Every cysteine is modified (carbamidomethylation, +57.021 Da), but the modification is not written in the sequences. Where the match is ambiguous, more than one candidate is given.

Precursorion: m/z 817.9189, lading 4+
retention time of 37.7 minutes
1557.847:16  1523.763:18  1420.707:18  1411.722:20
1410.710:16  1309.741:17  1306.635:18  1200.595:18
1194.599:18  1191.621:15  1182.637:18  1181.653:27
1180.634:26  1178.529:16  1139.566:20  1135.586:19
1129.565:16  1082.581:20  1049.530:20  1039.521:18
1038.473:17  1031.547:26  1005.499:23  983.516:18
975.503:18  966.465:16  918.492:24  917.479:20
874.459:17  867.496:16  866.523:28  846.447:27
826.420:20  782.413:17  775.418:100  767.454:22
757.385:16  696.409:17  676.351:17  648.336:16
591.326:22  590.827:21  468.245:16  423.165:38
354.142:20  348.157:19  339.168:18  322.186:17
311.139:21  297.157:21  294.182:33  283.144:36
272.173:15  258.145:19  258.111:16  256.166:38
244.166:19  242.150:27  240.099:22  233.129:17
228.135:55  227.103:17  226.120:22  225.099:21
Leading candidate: VGVVQYSHEGTFEAIQLDDERINSLSSFK - 90%
Monoisotopic mass: 3267.6048 Da
Explained intensity: 28%
Bond coverage: 11 of 28
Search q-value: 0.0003
From protein: Collagen alpha-2(VI) chain (COL6A2, A0A286XUN7)
Precursor neutral mass: 3267.646 Da
Peak annotations: 256.17 [b3], 294.18 [y2], 348.16 [int(FEA)], 354.14 [int(SHE)], 468.25 [y4], 590.83 [y10(2+)], 591.33 [y10(2+) 13C], 648.34 [y11(2+)], 757.39 [y20(3+)], 782.41 [y7], 826.42 [y14(2+)], 874.46 [y15-NH3(2+)], 918.49 [y16(2+)], 1135.59 [y20(2+)], 1139.57 [b11-H2O], 1180.63 [y10], 1410.71 [y12], 1411.72 [y12 13C], 1523.76 [y13]

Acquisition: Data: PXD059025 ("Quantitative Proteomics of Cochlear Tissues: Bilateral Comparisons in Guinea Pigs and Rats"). The study covers Rattus norvegicus and Cavia porcellus. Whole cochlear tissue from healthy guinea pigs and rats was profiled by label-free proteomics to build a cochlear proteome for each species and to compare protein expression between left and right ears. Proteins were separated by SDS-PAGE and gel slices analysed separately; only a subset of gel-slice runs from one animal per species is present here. Experimental condition: run type: fraction series; material: cochlea (whole tissue); health: healthy; extract: SDS-PAGE in-gel trypsin digest; fraction: gel slice 2. Digestion: trypsin. Tandem mass spectra were obtained on Q Exactive by means of HCD fragmentation.